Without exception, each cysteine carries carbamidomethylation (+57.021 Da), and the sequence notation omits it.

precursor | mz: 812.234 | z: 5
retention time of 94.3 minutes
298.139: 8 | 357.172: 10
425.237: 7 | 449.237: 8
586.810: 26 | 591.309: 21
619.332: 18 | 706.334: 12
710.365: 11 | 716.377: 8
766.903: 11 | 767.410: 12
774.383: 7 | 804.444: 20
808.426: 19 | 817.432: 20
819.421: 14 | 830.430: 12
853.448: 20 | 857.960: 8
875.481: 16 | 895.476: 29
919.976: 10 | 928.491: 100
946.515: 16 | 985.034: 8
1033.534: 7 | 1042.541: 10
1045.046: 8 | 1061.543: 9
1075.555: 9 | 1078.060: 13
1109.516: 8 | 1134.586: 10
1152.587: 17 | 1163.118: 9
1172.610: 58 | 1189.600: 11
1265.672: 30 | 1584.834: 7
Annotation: 449.237 (y(3) +HHR), 591.309 (y(5) +AA), 706.334 (y(6) +D), 819.421 (y(7) +I), 1061.543 (y(9) +EI), 1189.600 (y(10) +Q), 716.377 (y(12) 2+ +NK), 830.430 (y(14) 2+ +ID), 928.491 (y(16) 2+ +PV), 619.332 (y(16) 3+), 985.034 (y(17) 2+ +I), 1042.541 (y(18) 2+ +D), 1078.060 (y(19) 2+ +A), 1134.586 (y(20) 2+ +I), 1163.118 (y(21) 2+ +G), 853.448 (b(7)), 710.365 (b(13) 2+), 766.903 (b(14) 2+ +L), 817.432 (b(15) 2+ +T), 895.476 (b(17) 2+ +VG), 1045.046 (b(20) 2+ +IAD), 919.976 (y(16)-NH3 2+), 1033.534 (y(18)-H2O 2+), 808.426 (b(15)-H2O 2+), 857.960 (b(16)-H2O 2+), 425.237 (internal-DIPV), 767.410 (b(14) 2+ 13C)
Proposed peptides:
* LKDLGYYHSTLAGLTVGIADIPVIDNKQEIIDAAHHR | 99%
PTMs: none | Calculated mass: 4056.1433 Da | Explained intensity: 65% | Protein: DNA-directed RNA polymerase subunit beta' (rpoC, Q8DS47) | Residues: 644-680 | Neutral mass: 4056.134 Da
Apparently also in the isolation window: IYGYDKLPTTLPEAAGTVGELTK/3 at m/z 813.10, with 804.444 (y(8)), 875.481 (y(9)), 946.515 (y(10)), 1075.555 (y(11)), 1152.587 (b(10)), 1172.610 (y(12)), 1265.672 (b(11)), 1584.834 (y(16))

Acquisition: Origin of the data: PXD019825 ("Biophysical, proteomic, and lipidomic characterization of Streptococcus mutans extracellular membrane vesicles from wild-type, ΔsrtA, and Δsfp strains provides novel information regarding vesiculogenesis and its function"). The specimen is from Streptococcus mutans serotype C. The sample: material: cytoplasmic membrane; medium: Terleckyj defined medium; genotype: srtA deletion. Enzyme used for proteolysis: trypsin. Data acquired on Q Exactive HF.